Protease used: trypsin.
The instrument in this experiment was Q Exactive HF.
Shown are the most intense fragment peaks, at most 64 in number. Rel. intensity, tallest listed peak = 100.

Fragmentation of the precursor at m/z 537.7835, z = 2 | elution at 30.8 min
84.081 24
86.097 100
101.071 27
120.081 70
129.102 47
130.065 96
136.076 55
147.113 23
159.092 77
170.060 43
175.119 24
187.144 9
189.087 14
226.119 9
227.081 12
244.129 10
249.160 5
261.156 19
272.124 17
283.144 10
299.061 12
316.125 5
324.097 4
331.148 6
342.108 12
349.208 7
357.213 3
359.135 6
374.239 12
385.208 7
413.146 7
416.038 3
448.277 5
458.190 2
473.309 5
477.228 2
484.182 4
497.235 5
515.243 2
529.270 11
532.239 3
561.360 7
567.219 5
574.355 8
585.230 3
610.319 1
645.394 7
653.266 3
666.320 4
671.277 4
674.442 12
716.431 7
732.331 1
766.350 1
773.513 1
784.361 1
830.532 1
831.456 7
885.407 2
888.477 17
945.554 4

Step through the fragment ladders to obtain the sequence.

The precursor's neutral mass is 1073.552 Da, given m/z 537.7835 and charge 2+.

y series read C-terminus first; origin at water plus a proton (19.018):
y1 147.113: +128.095 = K
y2 261.156: +114.043 = N
y3 374.239: +113.083 = L/I
y4 473.309: +99.070 = V
y5 574.355: +101.046 = T
y6 645.394: +71.039 = A
y7 716.431: +71.037 = A
y8 831.456: +115.025 = D
y9 888.477: +57.021 = G
MH+ minus the last y ion: 186.08 = W

The matched peptide is WGDAATVLNK, calculated mass 1073.551 Da. Caveat: nothing in these steps tells L from I.

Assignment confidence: very strong
Peak annotations: 84.08: imm K-NH3, 86.10: imm L/I, 129.10: y1-H2O+, 147.11: y1+, 159.09: imm W, 244.13: y2-NH3+, 261.16: y2+, 357.21: y3-NH3+, 359.14: b3+, 374.24: y3+, 473.31: y4+, 529.27: precursor-NH3++, 574.36: y5+, 645.39: y6+, 716.43: y7+, 831.46: y8+, 888.48: y9+